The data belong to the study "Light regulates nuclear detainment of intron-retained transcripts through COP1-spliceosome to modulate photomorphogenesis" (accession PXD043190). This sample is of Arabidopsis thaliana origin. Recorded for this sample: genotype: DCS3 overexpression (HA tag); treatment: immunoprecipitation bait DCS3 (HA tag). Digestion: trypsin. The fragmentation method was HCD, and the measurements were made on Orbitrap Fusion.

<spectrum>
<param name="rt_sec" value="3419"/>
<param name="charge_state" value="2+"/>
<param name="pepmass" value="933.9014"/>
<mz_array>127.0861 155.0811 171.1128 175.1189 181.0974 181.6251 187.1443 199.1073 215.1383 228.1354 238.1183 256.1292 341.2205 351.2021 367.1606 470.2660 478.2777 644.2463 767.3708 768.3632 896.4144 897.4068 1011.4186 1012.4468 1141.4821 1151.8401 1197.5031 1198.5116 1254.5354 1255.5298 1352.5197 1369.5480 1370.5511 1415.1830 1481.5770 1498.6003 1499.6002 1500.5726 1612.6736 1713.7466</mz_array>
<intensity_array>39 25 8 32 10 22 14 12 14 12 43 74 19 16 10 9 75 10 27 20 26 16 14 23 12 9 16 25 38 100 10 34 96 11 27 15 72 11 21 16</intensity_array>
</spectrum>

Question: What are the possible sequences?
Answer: GPTLEDGGEDESSDGFVR
Certainty: firm

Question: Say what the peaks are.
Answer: 127.0861: a2, 155.0811: b2, 171.1128: int. PT-CO, 175.1189: y1, 181.0974: int. PT-H2O, 187.1443: int. TL-CO, 199.1073: int. PT, 215.1383: int. TL, 228.1354: a3, 238.1183: b3-H2O, 256.1292: b3, 351.2021: b4-H2O, 478.2777: y4, 767.3708: y7, 896.4144: y8, 1197.5031: y11, 1254.5354: y12, 1352.5197: y13-NH3, 1369.5480: y13, 1481.5770: y14-NH3, 1498.6003: y14